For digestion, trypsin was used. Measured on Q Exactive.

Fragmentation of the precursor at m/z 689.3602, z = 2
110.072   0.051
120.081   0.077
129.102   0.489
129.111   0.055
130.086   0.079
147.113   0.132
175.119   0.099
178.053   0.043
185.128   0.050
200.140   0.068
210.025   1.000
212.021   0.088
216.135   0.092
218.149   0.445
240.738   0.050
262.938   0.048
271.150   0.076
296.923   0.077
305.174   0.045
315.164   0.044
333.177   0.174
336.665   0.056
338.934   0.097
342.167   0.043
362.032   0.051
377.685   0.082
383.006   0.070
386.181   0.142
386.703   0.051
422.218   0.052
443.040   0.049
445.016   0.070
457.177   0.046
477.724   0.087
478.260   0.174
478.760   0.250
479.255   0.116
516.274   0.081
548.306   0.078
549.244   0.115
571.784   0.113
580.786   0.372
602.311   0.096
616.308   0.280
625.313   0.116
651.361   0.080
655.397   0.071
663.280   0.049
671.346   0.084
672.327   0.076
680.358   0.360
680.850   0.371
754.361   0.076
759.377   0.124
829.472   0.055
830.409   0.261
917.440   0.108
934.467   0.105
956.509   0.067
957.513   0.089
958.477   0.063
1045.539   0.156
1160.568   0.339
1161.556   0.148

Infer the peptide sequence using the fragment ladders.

The 2+ precursor at m/z 689.3602 corresponds to a neutral mass of 1376.706 Da.

Reading from the C-terminal end, the y series starts at water plus a proton (19.018):
y1 147.113: +128.095 = K
y2 218.149: +71.036 = A
y3 333.177: +115.028 = D
y5 548.306: +215.129 = possibly K + S
y(n) 829.472: +281.166 = residues not identified by this step
Subtracting the last y ion from MH+: 548.24 = residues not identified by this step

b ions: N-terminus first, starting mass one proton (1.007):
b2 271.150: +270.143 = possibly N + R
b3 386.181: +115.031 = D
b4 549.244: +163.063 = Y
b6 759.377: +210.133 = possibly L/I + P
b7 830.409: +71.032 = A
b8 917.440: +87.031 = S
b9 1045.539: +128.099 = K
b10 1160.568: +115.029 = D
Gap between the last b ion and the whole peptide (MH+, less water): 199.13 = possibly A + K

Reading, N- to C-terminus: {270.143}DY{210.133}ASKDAK (unresolved stretches are given as masses).

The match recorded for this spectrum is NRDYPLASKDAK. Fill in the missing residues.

270.143 = NR (calculated 270.144)
210.133 = PL (calculated 210.137)
Its calculated mass is 1376.705 Da, and the precursor gives 1376.706.

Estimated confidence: 0.99
Peak identities: y1 at 147.113, y2 at 218.149, y3 at 333.177, y5 at 548.306, y8 at 829.472, b2 at 271.150, b3 at 386.181, b4 at 549.244, b6 at 759.377, b7 at 830.409, b8 at 917.440, b9 at 1045.539, b10 at 1160.568, b10(2+) at 580.786, b11(2+) at 616.308, y1-18 at 129.102, y1-17 at 130.086, y2-18 at 200.140, y3-18 at 315.164, y6-17 at 602.311, b10-18(2+) at 571.784, precursor-18(2+) at 680.358, precursor-17(2+) at 680.850, LA internal at 185.128, SK internal at 216.135